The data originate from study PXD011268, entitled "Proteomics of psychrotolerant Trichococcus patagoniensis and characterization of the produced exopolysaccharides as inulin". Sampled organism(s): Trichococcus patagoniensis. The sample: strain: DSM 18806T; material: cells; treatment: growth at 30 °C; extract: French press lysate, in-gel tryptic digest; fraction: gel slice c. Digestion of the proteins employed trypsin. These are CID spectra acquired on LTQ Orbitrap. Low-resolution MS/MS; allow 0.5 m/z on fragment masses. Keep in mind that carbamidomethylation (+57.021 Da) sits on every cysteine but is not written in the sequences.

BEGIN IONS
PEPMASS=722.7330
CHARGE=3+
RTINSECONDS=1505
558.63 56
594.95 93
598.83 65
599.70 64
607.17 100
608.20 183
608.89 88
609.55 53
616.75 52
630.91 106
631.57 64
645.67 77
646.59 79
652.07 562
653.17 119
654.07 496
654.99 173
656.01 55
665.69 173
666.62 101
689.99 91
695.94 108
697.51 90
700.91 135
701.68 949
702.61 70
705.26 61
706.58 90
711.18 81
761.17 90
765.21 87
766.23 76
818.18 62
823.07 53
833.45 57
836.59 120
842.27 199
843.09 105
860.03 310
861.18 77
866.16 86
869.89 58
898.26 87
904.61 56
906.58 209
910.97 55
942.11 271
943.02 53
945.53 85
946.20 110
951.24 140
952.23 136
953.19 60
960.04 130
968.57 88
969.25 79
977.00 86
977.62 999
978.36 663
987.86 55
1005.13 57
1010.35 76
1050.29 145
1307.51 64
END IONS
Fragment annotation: 558.63 (b10++), 608.20 (b11++), 652.07 (y18+++), 654.07 (y12++), 665.69 (b12++), 701.68 (b13++), 711.18 (y13++), 761.17 (y14++), 765.21 (y7+), 818.18 (y8-H2O+), 842.27 (y15++ or b8-H2O+), 860.03 (b8+), 861.18 (b8+ 13C), 906.58 (y16++), 942.11 (y17++), 951.24 (y9+), 960.04 (b18++), 977.62 (y18++), 1010.35 (b19++), 1050.29 (y10+)
What it could be:
1) VIAAQYVDKKVDAVM(ox)TVATK (99%)
Mods: oxidation on M15; Elemental formula: C96H164N24O30S; Monoisotopic mass: 2165.1766 Da; Precursor error: +0.3 ppm; Share of listed intensity explained: 56%; Bond coverage: 12 of 19; Protein: Purine operon repressor PurR (C8U37_10353, A0A2T5IPD0); Location: 121-140; Measured neutral mass: 2165.177 Da